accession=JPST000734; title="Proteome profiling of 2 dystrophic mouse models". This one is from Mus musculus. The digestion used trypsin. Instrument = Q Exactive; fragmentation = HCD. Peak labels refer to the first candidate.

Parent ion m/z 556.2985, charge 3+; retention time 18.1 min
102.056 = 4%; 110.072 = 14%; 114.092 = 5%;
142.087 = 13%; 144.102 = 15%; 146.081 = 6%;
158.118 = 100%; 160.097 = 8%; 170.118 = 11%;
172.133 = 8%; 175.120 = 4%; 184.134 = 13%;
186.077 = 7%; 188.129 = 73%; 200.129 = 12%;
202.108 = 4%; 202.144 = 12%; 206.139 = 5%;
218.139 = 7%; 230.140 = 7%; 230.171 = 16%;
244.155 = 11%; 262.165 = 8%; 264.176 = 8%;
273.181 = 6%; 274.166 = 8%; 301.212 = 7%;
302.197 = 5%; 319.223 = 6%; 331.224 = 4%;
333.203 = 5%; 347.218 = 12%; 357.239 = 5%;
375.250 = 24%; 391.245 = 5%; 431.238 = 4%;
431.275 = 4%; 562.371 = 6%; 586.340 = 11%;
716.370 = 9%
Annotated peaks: y1 = 175.120, y4 = 431.238, y7 = 716.370, b2 = 586.340, immonium E = 102.056, immonium H = 110.072, intact tag = 230.171
Leading candidate: [+229.1629]-QK[+100.0160]VEHGVEGAQR
Probability: 15%
Next best: [+229.1629]-ELGERHGDLQQR (10%)
Another sequence also explains some of the peaks.
Precursor neutral mass: 1665.874 Da